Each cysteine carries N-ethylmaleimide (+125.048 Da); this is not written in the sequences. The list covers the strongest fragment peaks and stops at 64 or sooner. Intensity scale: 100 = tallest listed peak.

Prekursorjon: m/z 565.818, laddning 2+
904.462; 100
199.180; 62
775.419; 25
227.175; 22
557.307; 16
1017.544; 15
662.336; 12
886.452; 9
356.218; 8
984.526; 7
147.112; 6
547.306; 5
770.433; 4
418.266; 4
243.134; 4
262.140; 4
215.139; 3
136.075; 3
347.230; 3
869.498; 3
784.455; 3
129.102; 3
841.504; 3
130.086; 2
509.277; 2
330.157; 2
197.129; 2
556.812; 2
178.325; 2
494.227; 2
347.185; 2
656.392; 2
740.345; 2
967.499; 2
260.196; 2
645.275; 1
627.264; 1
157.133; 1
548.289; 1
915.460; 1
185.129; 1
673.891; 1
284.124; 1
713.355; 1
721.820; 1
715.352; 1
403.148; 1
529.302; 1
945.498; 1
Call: IIQ[Deamidated]LDEASIK
Match probability: 99%
Molecular formula: C50H87N11O18 | Theoretical neutral mass: 1129.6231 Da | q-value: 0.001 | Neutral mass: 1129.621 Da | Order not shown by the fragments: none
Assignments:
129.102,y1-H2O
130.086,y1-NH3
147.112,y1
199.180,a2
215.139,internal IQ[Deamidated]-CO
227.175,b2
243.134,internal IQ[Deamidated]
260.196,y2
347.230,y3
356.218,b3
403.148,internal DEAS
418.266,y4
509.277,y9^2
529.302,y5-H2O
547.306,y5
556.812,p-H2O^2
557.307,p-NH3^2
662.336,y6
775.419,y7
886.452,y8-H2O
904.462,y8
967.499,b9-NH3
984.526,b9
1017.544,y9

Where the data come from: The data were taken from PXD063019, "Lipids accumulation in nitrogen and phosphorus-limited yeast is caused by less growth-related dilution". Species in the dataset: Yarrowia lipolytica and Rhodotorula toruloides. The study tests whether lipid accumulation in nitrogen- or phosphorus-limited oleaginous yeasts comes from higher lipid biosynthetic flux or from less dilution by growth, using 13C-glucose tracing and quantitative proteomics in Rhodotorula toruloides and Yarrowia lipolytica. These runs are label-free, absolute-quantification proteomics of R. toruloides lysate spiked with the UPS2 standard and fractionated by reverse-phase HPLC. Conditions of this sample: strain: IFO0880; material: cells; method: label-free data-dependent acquisition, Orbitrap Fusion Lumos. The protein sample was treated with trypsin for digestion. Precursors were fragmented using HCD.